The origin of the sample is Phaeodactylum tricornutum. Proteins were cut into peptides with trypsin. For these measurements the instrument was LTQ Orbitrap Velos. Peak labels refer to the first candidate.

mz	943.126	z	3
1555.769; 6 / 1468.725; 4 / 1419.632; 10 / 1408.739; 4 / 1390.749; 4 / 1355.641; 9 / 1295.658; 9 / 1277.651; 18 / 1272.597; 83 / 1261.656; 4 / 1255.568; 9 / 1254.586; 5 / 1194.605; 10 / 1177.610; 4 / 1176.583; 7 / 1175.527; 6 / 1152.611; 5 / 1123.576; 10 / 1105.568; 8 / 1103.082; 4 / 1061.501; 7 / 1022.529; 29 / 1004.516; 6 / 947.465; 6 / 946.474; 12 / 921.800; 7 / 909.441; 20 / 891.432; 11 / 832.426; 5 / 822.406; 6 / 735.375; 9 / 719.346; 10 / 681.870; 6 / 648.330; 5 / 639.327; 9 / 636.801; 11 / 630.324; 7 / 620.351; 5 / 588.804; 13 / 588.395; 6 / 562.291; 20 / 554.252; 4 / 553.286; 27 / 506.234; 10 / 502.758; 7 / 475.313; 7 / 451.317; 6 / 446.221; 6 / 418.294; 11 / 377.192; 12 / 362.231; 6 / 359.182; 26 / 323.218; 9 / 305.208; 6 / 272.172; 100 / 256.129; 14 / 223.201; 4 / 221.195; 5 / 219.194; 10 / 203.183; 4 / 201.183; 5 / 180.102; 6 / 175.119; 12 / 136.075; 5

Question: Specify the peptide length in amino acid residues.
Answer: Residue count: 22.

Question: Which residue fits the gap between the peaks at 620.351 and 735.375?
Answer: Subtraction gives 115.024, which matches the residue mass of aspartate (D) (115.027).

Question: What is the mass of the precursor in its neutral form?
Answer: The calculation (m/z − 1.00728) × 3 returns 2826.356 Da.

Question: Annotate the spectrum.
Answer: y(1) at 175.119; y(2)-H2O at 359.182; y(2) at 377.192; b(1) at 418.294; y(3) at 506.234; int. PNDNL at 554.252; b(3) at 620.351; y(10)(2+) at 636.801; y(5) at 719.346; b(4) at 735.375; b(5) at 822.406; y(6) at 832.426; b(6)-H2O at 891.432; b(6) at 909.441; y(7) at 946.474; b(7)-H2O at 1004.516; b(7) at 1022.529; y(8) at 1061.501; b(8)-H2O at 1105.568; b(8) at 1123.576; y(9) at 1175.527; b(9)-H2O at 1176.583; b(9) at 1194.605; y(10)-H2O at 1254.586; y(10)-NH3 at 1255.568; y(10) at 1272.597; b(10)-H2O at 1277.651; b(10) at 1295.658; b(11)-H2O at 1390.749; b(11) at 1408.739; y(11) at 1419.632; b(12) at 1555.769

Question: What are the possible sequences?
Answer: {"(itraq8)-LSDDSSLTATLM(ox)PNDNLNVEW(ox)R": "very likely"}

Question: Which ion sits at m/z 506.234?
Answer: Ion y(3) is the peak at m/z 506.234: the last 3 residues (EWR), charge 1+.

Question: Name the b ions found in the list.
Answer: b1, b3, b4, b5, b6, b7, b8, b9, b10, b11 and b12.

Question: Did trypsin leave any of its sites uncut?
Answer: None.

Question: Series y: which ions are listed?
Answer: y1, y2, y3, y5, y6, y7, y8, y9, y10 and y11.